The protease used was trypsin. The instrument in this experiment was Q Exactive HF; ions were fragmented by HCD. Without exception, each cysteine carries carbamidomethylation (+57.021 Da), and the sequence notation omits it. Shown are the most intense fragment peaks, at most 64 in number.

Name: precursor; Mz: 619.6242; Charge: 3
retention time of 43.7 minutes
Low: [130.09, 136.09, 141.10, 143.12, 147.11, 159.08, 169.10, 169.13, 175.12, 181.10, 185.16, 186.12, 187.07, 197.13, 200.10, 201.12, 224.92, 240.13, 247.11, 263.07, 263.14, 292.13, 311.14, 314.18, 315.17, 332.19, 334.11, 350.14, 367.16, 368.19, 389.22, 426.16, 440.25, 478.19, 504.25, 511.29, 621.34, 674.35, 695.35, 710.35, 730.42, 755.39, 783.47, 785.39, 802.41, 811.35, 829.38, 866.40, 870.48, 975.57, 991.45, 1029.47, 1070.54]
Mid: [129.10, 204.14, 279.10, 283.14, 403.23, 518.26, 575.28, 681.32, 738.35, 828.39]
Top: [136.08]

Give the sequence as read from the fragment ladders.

Precursor (3+) at m/z 619.6242: neutral mass 1855.851 Da.

Stepping through the y ions from the C-terminus, beginning from water plus a proton (19.018):
y1 147.11: +128.09 = K
y2 204.14: +57.03 = G
y3 332.19: +128.05 = Q
y4 403.23: +71.04 = A
y5 518.26: +115.03 = D
y6 681.32: +163.06 = Y
y7 828.39: +147.07 = F
y8 991.45: +163.06 = Y
From the last y ion up to MH+: 865.41 = an unassigned stretch

b ladder from the N-terminus, baseline proton = 1.007:
b? 389.22: +388.21 = an unassigned stretch
b? 504.25: +115.03 = D
b? 575.28: +71.03 = A
b? 738.35: +163.07 = Y
b? 866.40: +128.05 = Q
b? 1029.47: +163.07 = Y

These singly charged ions give only part of the sequence: [388.21]DAYQYFYDAQGK.

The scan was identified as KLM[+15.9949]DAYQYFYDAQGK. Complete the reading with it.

388.21 = KLM[+15.9949] (calculated 388.214)
Its calculated mass is 1855.845 Da, and the precursor gives 1855.851.

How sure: 99%
Assigned peaks:
* 147.11 = y1 +K
* 204.14 = y2 +G
* 332.19 = y3 +Q
* 403.23 = y4 +A
* 518.26 = y5 +D
* 681.32 = y6 +Y
* 828.39 = y7 +F
* 991.45 = y8 +Y
* 389.22 = b3 +KLM[+15.9949]
* 504.25 = b4 +D
* 575.28 = b5 +A
* 738.35 = b6 +Y
* 866.40 = b7 +Q
* 1029.47 = b8 +Y
* 129.10 = y1-H2O
* 130.09 = y1-NH3
* 186.12 = y2-H2O
* 314.18 = y3-H2O
* 315.17 = y3-NH3
* 811.35 = y7-NH3
* 440.25 = b4-CH4SO
* 511.29 = b5-CH4SO
* 674.35 = b6-CH4SO
* 802.41 = b7-CH4SO
* 710.35 = a6
* 159.08 = int. DA-CO
* 187.07 = int. DA
* 200.10 = int. AQ
* 263.07 = int. M[+15.9949]D
* 279.10 = int. YD
* 283.14 = int. YF-CO
* 292.13 = int. YQ
* 311.14 = int. YF
* 334.11 = int. M[+15.9949]DA
* 350.14 = int. DAY
* 426.16 = int. FYD
* 478.19 = int. DAYQ
* 136.08 = Imm-Y